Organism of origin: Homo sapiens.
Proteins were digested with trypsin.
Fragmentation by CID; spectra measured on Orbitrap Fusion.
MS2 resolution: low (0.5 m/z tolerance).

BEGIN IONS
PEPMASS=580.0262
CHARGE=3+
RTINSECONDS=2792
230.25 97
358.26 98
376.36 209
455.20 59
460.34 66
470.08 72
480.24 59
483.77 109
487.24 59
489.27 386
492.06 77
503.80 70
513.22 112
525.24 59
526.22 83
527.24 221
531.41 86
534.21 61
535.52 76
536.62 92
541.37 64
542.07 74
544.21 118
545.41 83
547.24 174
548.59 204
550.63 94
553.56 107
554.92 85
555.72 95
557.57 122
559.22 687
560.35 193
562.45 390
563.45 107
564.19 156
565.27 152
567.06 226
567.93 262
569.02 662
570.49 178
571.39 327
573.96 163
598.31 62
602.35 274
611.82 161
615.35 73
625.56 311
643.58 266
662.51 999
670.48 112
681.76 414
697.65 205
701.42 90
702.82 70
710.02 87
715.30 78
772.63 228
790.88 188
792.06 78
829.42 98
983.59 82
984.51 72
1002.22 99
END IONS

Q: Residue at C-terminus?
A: K = lysine.

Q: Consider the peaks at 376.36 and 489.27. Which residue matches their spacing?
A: Gap of 112.91 observed, consistent with residue mass 113.08 for leucine or isoleucine (L/I).

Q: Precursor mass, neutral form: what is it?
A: 1737.057 Da, the result of (m/z minus 1.00728) times 3.

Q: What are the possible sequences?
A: {"(tmt)-ETLQQHK(ac)LLK(tmt)": "firm"}

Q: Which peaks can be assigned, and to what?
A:
ion	m/z
y1-H2O	358.26
y1	376.36
b2	460.34
b6^2	483.77
y2	489.27
b7^2	569.02
y3	602.35
b8^2	625.56
b9^2	681.76
b4	701.42
y4	772.63
b5	829.42

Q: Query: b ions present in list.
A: b2, b4, b5, b6, b7, b8 and b9.

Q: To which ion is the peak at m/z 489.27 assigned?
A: m/z 489.27 represents y2, namely the last 2 residues (LK), charge 1+.